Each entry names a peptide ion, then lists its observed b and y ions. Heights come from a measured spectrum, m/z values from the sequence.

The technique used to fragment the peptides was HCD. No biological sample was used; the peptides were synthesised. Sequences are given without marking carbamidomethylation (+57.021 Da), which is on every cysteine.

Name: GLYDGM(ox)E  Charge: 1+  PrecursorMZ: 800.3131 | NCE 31
171.113: 28 = b2+
295.096: 100 = y2+
334.176: 16 = b3+
352.117: 55 = y3+
449.203: 15 = b4+
467.144: 27 = y4+
506.225: 11 = b5+
630.208: 46 = y5+

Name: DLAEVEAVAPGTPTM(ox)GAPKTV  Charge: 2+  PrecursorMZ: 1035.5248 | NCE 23
229.118: 2 = b2+
300.155: 7 = b3+
429.198: 15 = b4+
444.282: 25 = y4+
528.266: 15 = b5+
572.340: 4 = y6+
657.309: 12 = b6+
719.376: 2 = y7+
728.346: 39 = b7+
821.429: 1 = y17++
827.415: 44 = b8+
898.452: 45 = b9+
917.476: 15 = y9+
1018.524: 2 = y10+
1075.545: 3 = y11+
1153.573: 2 = b12+
1172.598: 100 = y12+
1243.635: 47 = y13+
1342.703: 7 = y14+
1413.741: 3 = y15+

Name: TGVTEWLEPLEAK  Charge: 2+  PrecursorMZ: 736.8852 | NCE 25
147.113: 10 = y1+
159.076: 20 = b2+
218.150: 31 = y2+
258.145: 50 = b3+
347.193: 11 = y3+
359.193: 34 = b4+
460.277: 2 = y4+
488.235: 37 = b5+
493.271: 9 = y8++
557.329: 100 = y5+
557.793: 2 = y9++
608.316: 15 = y10++
657.851: 6 = y11++
674.314: 25 = b6+
686.372: 78 = y6+
787.398: 19 = b7+
799.456: 80 = y7+
916.441: 15 = b8+
985.535: 90 = y8+
1114.578: 34 = y9+
1126.578: 2 = b10+
1215.626: 53 = y10+
1255.620: 5 = b11+
1314.694: 2 = y11+
1326.658: 2 = b12+

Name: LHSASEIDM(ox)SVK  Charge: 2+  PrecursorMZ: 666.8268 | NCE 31
147.113: 14 = y1+
246.181: 3 = y2+
251.150: 100 = b2+
333.213: 3 = y3+
338.182: 14 = b3+
409.219: 3 = b4+
500.724: 1 = b9++
595.276: 4 = y5+
610.285: 40 = y11++
625.294: 3 = b6+
708.360: 4 = y6+
738.378: 3 = b7+
837.402: 3 = y7+
853.405: 4 = b8+
924.434: 9 = y8+
995.471: 14 = y9+
1082.503: 53 = y10+
1087.472: 2 = b10+

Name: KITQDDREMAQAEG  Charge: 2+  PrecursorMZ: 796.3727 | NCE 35
205.082: 8 = y2+
242.186: 35 = b2+
276.119: 15 = y3+
343.234: 12 = b3+
404.178: 10 = y4+
471.293: 3 = b4+
493.749: 10 = b8++
559.269: 20 = b9++
586.320: 12 = b5+
594.788: 38 = b10++
658.817: 100 = b11++
694.335: 50 = b12++
701.346: 8 = b6+
758.857: 30 = b13++
857.448: 5 = b7+
891.399: 25 = y8+
986.490: 8 = b8+
1006.426: 35 = y9+
1117.531: 15 = b9+
1121.453: 25 = y10+
1188.568: 33 = b10+
1249.511: 18 = y11+
1316.626: 10 = b11+
1350.559: 65 = y12+
1387.663: 3 = b12+
1463.643: 5 = y13+

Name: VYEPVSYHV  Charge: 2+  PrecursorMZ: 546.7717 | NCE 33
255.145: 92 = y2+
263.139: 79 = b2+
351.184: 28 = y6++
392.182: 7 = b3+
418.208: 21 = y3+
488.232: 2 = b8++
505.241: 55 = y4+
604.309: 16 = y5+
701.362: 100 = y6+
830.404: 17 = y7+
993.468: 8 = y8+

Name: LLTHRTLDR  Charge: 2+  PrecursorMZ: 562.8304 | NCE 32
175.119: 100 = y1+
227.175: 11 = b2+
290.146: 4 = y2+
399.222: 9 = y6++
403.230: 2 = y3+
449.746: 12 = y7++
465.282: 2 = b4+
475.775: 4 = b8++
504.278: 12 = y4+
506.288: 4 = y8++
621.383: 4 = b5+
835.515: 3 = b7+
950.542: 90 = b8+

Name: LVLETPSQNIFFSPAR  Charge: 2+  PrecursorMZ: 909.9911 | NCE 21
175.119: 2 = y1+
213.160: 18 = b2+
326.244: 11 = b3+
343.209: 22 = y3+
430.241: 26 = y4+
455.286: 28 = b4+
556.334: 53 = b5+
577.309: 13 = y5+
632.328: 15 = y11++
682.852: 21 = y12++
724.378: 21 = y6+
747.373: 6 = y13++
803.915: 36 = y14++
837.462: 2 = y7+
853.449: 2 = y15++
868.477: 3 = b8+
951.505: 8 = y8+
1079.563: 2 = y9+
1095.604: 10 = b10+
1166.595: 3 = y10+
1242.673: 3 = b11+
1263.648: 100 = y11+
1364.696: 22 = y12+
1389.741: 6 = b12+
1476.773: 5 = b13+
1493.738: 9 = y13+